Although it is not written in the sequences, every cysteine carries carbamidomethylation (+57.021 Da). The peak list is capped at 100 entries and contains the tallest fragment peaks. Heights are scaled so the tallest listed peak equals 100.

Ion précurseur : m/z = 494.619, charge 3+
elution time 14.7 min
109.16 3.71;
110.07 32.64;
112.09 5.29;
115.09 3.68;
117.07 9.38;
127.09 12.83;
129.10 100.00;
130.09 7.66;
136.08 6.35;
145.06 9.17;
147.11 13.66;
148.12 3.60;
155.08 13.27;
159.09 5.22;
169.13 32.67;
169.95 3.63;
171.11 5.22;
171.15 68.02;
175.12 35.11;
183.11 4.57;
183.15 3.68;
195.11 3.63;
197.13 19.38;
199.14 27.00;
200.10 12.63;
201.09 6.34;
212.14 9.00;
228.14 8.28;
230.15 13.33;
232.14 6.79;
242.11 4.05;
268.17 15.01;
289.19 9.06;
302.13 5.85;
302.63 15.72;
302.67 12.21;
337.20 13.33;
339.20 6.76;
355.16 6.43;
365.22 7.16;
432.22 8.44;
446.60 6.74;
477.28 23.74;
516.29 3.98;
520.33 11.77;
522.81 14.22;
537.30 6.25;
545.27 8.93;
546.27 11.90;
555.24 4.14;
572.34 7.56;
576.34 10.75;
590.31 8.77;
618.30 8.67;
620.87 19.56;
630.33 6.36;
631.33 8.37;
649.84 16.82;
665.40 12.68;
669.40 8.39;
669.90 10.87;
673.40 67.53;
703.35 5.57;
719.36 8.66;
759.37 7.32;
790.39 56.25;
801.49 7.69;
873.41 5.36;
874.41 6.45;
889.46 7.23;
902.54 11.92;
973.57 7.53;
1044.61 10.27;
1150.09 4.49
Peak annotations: R-NH3 immonium 112.09; a2 117.07; b2 145.06; y1 175.12; b3 242.11; internal PVA 268.17; y6++ 337.20; internal PVAA 339.20; y13+++ 446.60; y4 477.28; y10++ 522.81; internal PPVAAT 537.30; y11++ 572.34; y5 576.34; b13++ 590.31; y12++ 620.87; y13++ 669.40; y13++ iso1 669.90; y6 673.40; y7 801.49; y8 902.54; y9 973.57; y10 1044.61
Candidate peptides: {"SGPPVAATKPVSSKR": "99%"}
Chemical formula: C64H112N20O20; Calculated mass: 1480.8362 Da; Matched intensity: 32%; Cleavages seen: 12 of 14; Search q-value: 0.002; Source protein: Large ribosomal subunit protein uL30 (EmuJ_001122900, A0A068YJL4); Location: 18-32; Organism: Echinococcus multilocularis; Peptide ends: one end was not made by the enzyme

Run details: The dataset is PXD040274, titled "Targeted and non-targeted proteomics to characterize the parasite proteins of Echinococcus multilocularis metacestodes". Organism: Echinococcus multilocularis. Recorded for this sample: material: metacestode vesicle tissue; method: nanoLC C18, Q Exactive, data-dependent label-free. Digestion: trypsin. Fragmentation technique: HCD.